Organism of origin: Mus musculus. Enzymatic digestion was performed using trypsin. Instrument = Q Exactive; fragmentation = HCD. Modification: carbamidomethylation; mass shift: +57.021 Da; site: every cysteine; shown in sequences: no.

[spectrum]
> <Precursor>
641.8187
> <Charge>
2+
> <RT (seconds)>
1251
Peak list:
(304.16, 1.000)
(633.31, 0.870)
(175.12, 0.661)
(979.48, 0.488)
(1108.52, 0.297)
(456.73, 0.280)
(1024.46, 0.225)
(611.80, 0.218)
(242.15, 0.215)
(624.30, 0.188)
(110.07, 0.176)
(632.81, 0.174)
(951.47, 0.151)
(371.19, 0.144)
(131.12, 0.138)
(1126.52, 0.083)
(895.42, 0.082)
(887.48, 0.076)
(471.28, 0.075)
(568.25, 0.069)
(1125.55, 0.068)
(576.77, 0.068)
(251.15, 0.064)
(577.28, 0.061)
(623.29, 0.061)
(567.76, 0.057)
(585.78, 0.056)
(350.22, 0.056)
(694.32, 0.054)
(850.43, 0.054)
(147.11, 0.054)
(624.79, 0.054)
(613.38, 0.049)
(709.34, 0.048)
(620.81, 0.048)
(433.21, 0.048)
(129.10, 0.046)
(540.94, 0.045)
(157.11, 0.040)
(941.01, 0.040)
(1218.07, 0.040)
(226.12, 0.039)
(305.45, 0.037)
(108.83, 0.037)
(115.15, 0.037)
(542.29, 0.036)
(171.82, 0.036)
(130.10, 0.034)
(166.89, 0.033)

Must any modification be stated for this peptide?
Yes. What should be reported: deamidation on Q8.

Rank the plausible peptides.
IQEWHREQ[Deamidated]R
How sure: 0.99

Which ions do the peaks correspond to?
110.07,Imm-H
175.12,y1
242.15,b2
304.16,y2
371.19,b3
433.21,y3
456.73,y6(2+)
576.77,y8-NH3(2+)
632.81,parent-H2O(2+)
633.31,parent-NH3(2+)
709.34,y5-NH3
850.43,b6
895.42,y6-NH3
979.48,b7
1024.46,y7-NH3
1108.52,b8